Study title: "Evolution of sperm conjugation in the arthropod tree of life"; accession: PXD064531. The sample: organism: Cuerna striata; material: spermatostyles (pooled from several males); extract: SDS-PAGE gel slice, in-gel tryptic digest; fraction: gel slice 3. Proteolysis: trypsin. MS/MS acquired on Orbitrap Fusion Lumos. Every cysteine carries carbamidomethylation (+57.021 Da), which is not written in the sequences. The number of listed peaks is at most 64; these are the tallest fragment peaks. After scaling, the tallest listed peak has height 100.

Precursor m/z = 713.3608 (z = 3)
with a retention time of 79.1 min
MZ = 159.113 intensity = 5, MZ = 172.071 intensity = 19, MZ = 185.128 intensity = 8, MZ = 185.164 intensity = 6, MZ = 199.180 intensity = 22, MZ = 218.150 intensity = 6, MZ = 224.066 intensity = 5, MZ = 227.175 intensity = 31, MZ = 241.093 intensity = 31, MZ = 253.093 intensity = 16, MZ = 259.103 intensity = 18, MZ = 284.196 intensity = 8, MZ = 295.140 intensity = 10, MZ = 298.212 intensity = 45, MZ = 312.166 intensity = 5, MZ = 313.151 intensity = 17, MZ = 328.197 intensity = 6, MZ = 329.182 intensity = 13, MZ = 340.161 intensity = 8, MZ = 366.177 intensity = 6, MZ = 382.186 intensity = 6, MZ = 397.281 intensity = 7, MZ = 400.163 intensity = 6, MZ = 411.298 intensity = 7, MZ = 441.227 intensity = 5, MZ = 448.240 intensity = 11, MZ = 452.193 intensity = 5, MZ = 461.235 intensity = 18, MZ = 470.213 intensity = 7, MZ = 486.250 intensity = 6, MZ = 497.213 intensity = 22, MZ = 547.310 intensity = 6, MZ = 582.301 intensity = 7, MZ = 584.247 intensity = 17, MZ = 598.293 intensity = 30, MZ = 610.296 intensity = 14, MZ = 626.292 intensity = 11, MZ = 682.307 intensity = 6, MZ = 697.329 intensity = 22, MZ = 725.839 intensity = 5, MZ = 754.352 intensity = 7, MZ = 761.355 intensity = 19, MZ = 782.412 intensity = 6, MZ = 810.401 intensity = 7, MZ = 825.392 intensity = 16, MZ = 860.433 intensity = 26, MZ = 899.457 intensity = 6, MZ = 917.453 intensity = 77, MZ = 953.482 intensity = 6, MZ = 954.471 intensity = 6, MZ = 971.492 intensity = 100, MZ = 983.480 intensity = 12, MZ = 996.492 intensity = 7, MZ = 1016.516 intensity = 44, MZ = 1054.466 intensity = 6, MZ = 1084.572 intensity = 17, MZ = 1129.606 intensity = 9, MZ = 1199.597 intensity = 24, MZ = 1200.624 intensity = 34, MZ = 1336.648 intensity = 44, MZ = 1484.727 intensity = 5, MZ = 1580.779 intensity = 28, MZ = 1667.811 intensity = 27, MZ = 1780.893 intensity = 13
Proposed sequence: GNSVISPFHDIPLYHDQAK (0.99)
PTMs: none
Formula: C97H144N26O29
Matched intensity: 51%
Cleavages seen: 14 of 18
Neutral mass: 2137.061 Da
Peak identities: 971.492 [y8] | 1336.648 [y11] | 241.093 [b3-18] | 598.293 [y5] | 1580.779 [y13] | 1667.811 [y14] | 1199.597 [y10] | 497.213 [int. PFHD] | 172.071 [b2] | 761.355 [y6] | 259.103 [b3] | 461.235 [y4] | 1084.572 [y9] | 253.093 [int. HD] | 610.296 [int. PFHDI] | 329.182 [y3-17] | 1780.893 [y15] | 626.292 [int. PLYHD] | 340.161 [b4-18] | 754.352 [int. PLYHDQ] | 996.492 [b18^2+] | 953.482 [y8-18] | 954.471 [y8-17] | 328.197 [y3-18] | 218.150 [y2] | 382.186 [int. PFH] | 400.163 [int. FHD] | 486.250 [y8^2+] | 366.177 [int. HDI]
Probable second peptide in the scan: LIALVGPTDVTEAK/2 at m/z 713.91, with 227.175 [b2] | 298.212 [b3] | 411.298 [b4] | 448.240 [y4] | 547.310 [y5] | 860.433 [y8] | 917.453 [y9] | 1016.516 [y10] | 1129.606 [y11]